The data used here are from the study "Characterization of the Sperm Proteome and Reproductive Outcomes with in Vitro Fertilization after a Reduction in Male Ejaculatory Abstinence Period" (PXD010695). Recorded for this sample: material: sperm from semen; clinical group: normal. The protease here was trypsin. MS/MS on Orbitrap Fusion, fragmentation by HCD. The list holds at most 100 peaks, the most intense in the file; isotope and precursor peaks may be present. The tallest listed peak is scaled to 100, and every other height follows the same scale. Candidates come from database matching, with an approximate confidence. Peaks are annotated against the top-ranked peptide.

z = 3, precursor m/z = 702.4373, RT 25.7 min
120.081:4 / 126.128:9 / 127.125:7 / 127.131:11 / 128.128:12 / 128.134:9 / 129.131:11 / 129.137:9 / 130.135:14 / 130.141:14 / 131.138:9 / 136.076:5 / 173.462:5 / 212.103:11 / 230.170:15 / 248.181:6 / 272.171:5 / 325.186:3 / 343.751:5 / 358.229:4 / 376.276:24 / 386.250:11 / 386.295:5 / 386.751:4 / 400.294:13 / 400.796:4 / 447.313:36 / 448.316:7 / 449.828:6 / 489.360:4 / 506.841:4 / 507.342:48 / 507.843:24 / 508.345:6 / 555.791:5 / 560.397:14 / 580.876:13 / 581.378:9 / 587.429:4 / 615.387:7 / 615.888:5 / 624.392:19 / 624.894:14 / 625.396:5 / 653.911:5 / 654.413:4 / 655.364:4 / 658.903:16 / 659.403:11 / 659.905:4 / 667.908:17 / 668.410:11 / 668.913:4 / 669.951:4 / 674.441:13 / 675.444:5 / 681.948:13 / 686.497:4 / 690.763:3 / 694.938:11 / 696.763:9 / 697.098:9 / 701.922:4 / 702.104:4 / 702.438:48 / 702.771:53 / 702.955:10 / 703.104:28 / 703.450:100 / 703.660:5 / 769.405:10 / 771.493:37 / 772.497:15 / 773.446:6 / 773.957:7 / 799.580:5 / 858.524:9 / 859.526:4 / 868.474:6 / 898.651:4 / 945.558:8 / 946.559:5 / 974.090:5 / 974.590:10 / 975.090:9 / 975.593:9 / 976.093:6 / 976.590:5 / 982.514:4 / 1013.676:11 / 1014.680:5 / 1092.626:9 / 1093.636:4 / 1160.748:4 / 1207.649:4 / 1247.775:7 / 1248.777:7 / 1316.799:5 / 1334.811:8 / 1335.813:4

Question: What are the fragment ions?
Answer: 120.081 (imm(F)) | 126.128 (tag reporter) | 127.125 (tag reporter) | 127.131 (tag reporter) | 128.128 (tag reporter) | 128.134 (tag reporter) | 129.131 (tag reporter) | 129.137 (tag reporter) | 130.135 (tag reporter) | 130.141 (tag reporter) | 131.138 (tag reporter) | 212.103 (int PN) | 230.170 (whole tag) | 325.186 (int PNI) | 343.751 (b2^2) | 376.276 (y1) | 386.250 (y5^2) | 386.751 (y5^2 isotope) | 400.294 (b3^2) | 400.796 (b3^2 isotope) | 447.313 (y2) | 448.316 (y2 isotope) | 449.828 (b4^2) | 507.342 (b5^2) | 507.843 (b5^2 isotope) | 508.345 (b5^2 2nd isotope) | 560.397 (y3) | 580.876 (b6^2) | 581.378 (b6^2 isotope) | 587.429 (b1) | 615.387 (b7-18^2) | 615.888 (b7-18^2 isotope) | 624.392 (b7^2) | 624.894 (b7^2 isotope) | 625.396 (b7^2 2nd isotope) | 658.903 (b8-18^2) | 659.403 (b8-18^2 isotope) | 659.905 (b8-18^2 2nd isotope) | 667.908 (b8^2) | 668.410 (b8^2 isotope) | 668.913 (b8^2 2nd isotope) | 674.441 (y4) | 675.444 (y4 isotope) | 686.497 (b2) | 696.763 (parent-17^3) | 697.098 (parent-17^3 isotope) | 702.438 (parent^3) | 702.771 (parent^3 isotope) | 703.104 (parent^3 2nd isotope) | 771.493 (y5) | 772.497 (y5 isotope) | 799.580 (b3) | 858.524 (y6) | 859.526 (y6 isotope) | 898.651 (b4) | 945.558 (y7) | 946.559 (y7 isotope) | 1013.676 (b5) | 1014.680 (b5 isotope) | 1092.626 (y8) | 1093.636 (y8 isotope) | 1160.748 (b6) | 1207.649 (y9) | 1247.775 (b7) | 1248.777 (b7 isotope) | 1316.799 (b8-18) | 1334.811 (b8) | 1335.813 (b8 isotope)

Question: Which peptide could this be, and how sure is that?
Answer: [+229.1629]-K[+229.1629]VIVDFSSPNIAK[+229.1629]
Est. probability: 0.99

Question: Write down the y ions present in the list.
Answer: y1, y2, y3, y4, y5, y6, y7, y8 and y9.

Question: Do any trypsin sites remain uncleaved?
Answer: The enzyme failed to cut after K1, giving a count of 1.

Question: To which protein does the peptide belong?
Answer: Arginine--tRNA ligase, cytoplasmic (RARS1, P54136), residues 193 to 205.